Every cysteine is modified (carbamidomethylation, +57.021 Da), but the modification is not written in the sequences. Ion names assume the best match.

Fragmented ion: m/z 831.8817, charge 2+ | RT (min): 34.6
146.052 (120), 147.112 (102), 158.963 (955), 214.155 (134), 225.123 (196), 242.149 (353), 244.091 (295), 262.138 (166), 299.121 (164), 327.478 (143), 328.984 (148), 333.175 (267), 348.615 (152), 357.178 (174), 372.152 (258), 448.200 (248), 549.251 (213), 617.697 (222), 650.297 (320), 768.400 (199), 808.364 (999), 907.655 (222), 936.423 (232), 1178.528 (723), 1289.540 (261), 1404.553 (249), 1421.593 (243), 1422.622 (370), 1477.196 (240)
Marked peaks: 147.112 is y1 +K, 262.138 is y2 +D, 333.175 is y3 +A, 448.200 is y4 +D, 549.251 is y5 +T, 650.297 is y6 +T, 808.364 is y8 +SA, 936.423 is y9 +Q, 1178.528 is y11 +NQ, 1421.593 is y13 +DQ, 242.149 is b2 +IQ, 357.178 is b3 +D, 1289.540 is y12-NH3, 225.123 is b2-NH3, 214.155 is a2, 244.091 is int. QD, 372.152 is int. QDQ
Best match: IQDQNQQSATTDADK [high]
Mods: none
Chemical formula: C65H107N21O30
Precursor error: -0.3 ppm
Backbone bonds with an ion: 11 of 14
Protein: Translational regulator CsrA (csrA, A0A1Z3NBQ1)
Position in protein: 51-65
Protein's organism: Bdellovibrio bacteriovorus
Specificity: one end was not made by the enzyme

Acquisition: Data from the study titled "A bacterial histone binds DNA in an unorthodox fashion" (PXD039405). Sample details: organism: Bdellovibrio bacteriovorus; material: cells; extract: whole cell extract; method: Q Exactive, HCD, 120 min gradient. The peptides result from digestion with trypsin. Fragmentation technique: HCD.